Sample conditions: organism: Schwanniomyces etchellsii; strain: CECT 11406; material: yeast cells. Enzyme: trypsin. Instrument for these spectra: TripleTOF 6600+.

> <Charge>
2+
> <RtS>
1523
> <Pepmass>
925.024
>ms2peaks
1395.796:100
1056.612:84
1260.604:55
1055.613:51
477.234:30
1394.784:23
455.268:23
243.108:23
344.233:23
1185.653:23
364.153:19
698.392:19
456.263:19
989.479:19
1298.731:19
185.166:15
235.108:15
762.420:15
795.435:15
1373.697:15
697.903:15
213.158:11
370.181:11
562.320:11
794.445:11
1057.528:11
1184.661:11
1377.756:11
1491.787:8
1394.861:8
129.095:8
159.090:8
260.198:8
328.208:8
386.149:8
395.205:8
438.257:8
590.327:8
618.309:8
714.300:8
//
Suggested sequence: LVNQPLEPLSDGQVLVK - probable
Mods: none
Formula: C83H141N21O26
Share of listed intensity explained: 24%
Bond coverage: 4 of 16
Order not fixed by the main ion series: L1-V2, N3-Q4, P5-L6, P8-K17
Marked peaks: {"1055.613": "y10", "1394.784": "y13", "455.268": "b4", "185.166": "a2", "1373.697": "b13-H2O", "697.903": "y13 2+", "213.158": "b2", "794.445": "b7", "1184.661": "y11", "1377.756": "y13-NH3"}